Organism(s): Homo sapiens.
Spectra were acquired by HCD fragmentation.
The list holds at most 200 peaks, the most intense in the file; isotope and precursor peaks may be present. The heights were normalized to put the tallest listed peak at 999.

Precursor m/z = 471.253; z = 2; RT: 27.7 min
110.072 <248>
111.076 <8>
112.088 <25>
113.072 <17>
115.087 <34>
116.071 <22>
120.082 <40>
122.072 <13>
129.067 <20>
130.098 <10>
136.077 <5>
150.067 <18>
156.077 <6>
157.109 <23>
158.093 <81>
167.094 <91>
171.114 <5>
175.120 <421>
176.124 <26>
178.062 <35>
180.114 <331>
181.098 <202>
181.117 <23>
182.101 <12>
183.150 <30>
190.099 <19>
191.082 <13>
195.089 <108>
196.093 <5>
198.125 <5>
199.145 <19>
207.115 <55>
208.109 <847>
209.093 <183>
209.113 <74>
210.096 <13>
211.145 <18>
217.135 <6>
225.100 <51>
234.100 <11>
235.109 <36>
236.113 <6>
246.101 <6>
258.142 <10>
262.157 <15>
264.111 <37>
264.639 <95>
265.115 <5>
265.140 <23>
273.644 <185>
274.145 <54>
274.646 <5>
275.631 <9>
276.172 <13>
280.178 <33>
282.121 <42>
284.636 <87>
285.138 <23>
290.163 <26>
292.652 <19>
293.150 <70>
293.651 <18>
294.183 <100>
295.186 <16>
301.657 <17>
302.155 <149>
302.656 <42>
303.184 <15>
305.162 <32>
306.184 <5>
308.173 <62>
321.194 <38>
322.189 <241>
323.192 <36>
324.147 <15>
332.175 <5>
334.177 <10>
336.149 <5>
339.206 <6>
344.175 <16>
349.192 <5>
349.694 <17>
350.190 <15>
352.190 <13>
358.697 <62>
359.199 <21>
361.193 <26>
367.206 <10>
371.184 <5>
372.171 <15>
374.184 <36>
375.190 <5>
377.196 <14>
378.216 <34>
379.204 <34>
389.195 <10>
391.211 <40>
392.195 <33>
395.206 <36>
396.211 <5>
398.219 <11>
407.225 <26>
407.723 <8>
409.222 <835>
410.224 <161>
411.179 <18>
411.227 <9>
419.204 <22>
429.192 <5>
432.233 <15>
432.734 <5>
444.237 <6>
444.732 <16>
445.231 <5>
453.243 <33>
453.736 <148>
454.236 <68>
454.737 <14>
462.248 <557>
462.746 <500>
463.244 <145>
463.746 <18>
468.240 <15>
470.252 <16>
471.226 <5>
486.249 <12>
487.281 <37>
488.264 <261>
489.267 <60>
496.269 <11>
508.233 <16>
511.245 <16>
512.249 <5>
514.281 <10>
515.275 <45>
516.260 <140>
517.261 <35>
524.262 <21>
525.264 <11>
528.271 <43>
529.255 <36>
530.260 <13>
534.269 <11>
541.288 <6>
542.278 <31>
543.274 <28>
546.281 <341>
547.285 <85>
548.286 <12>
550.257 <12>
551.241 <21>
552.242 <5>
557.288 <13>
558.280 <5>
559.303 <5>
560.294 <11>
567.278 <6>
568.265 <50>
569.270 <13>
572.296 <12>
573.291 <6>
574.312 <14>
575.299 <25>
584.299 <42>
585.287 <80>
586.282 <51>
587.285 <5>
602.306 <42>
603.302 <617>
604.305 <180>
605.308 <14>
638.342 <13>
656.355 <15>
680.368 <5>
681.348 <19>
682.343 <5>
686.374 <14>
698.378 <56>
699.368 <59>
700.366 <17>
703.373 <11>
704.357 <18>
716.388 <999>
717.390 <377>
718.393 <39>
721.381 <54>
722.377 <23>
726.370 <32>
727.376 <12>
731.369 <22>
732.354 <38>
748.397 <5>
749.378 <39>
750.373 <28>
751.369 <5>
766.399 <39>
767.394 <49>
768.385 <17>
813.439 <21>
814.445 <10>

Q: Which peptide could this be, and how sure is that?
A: QPLGHSFR
Probability: 0.99

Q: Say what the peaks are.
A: y(1) (175.120); y(2) (322.189); y(3) (409.222); y(4) (546.281); y(4)(2+) (273.644); y(5) (603.302); y(5)(2+) (302.155); y(6) (716.388); y(6)(2+) (358.697); y(7) (813.439); y(7)(2+) (407.225); b(3) (339.206); b(7) (767.394); y(1)-H2O (157.109); y(1)-NH3 (158.093); y(2)-NH3 (305.162); y(3)-H2O (391.211); y(3)-NH3 (392.195); y(4)-H2O (528.271); y(4)-NH3 (529.255); y(4)-H2O(2+) (264.639); y(5)-H2O (585.287); y(5)-NH3 (586.282); y(5)-H2O(2+) (293.150); y(6)-H2O (698.378); y(6)-NH3 (699.368); y(6)-H2O(2+) (349.694); y(7)-H2O(2+) (398.219); b(2)-H2O (208.109); b(2)-NH3 (209.093); b(3)-H2O (321.194); b(4)-H2O (378.216); b(4)-NH3 (379.204); b(5)-H2O (515.275); b(5)-NH3 (516.260); b(5)-H2O(2+) (258.142); b(6)-H2O (602.306); b(6)-H2O(2+) (301.657); b(7)-H2O (749.378); a(2) (198.125); parent-H2O(2+) (462.248); internal GH-CO (167.094); internal LG (171.114); internal PL-CO (183.150); internal GH (195.089); internal SF-CO (207.115); internal PL (211.145); internal HS (225.100); internal SF (235.109); internal GHS-H2O (264.111); internal GHS (282.121); internal LGH (308.173); internal HSF (372.171); internal LGHS (395.206); internal GHSF (429.192); immonium H (110.072); immonium R-NH3 (112.088); immonium F (120.082); immonium H M+1 (111.076); y(1) M+1 (176.124); internal GH M+1 (196.093); b(2)-H2O M+1 (209.113); b(2)-NH3 M+1 (210.096); internal SF M+1 (236.113); internal GHS-H2O M+1 (265.115); y(4)-H2O(2+) M+1 (265.140); y(4)(2+) M+1 (274.145); y(4)(2+) M+2 (274.646); y(5)-H2O(2+) M+1 (293.651); y(5)(2+) M+1 (302.656); y(2) M+1 (323.192); y(6)(2+) M+1 (359.199); internal LGHS M+1 (396.211); y(7)(2+) M+1 (407.723); y(3) M+1 (410.224); y(3) M+2 (411.227); parent-H2O(2+) M+1 (462.746); parent-H2O(2+) M+2 (463.244); parent-H2O(2+) M+3 (463.746); b(5)-NH3 M+1 (517.261); y(4)-NH3 M+1 (530.260); y(4) M+1 (547.285); y(4) M+2 (548.286); y(5)-NH3 M+1 (587.285); y(5) M+1 (604.305); y(5) M+2 (605.308); y(6)-NH3 M+1 (700.366); y(6) M+1 (717.390); y(6) M+2 (718.393); y(7) M+1 (814.445)

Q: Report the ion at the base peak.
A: You are looking at y(6) at m/z 716.388, which corresponds to the last 6 residues (LGHSFR), charge 1+.

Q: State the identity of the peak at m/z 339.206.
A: m/z 339.206 represents b(3), namely the first 3 residues (QPL), charge 1+.

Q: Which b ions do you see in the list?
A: b3 and b7.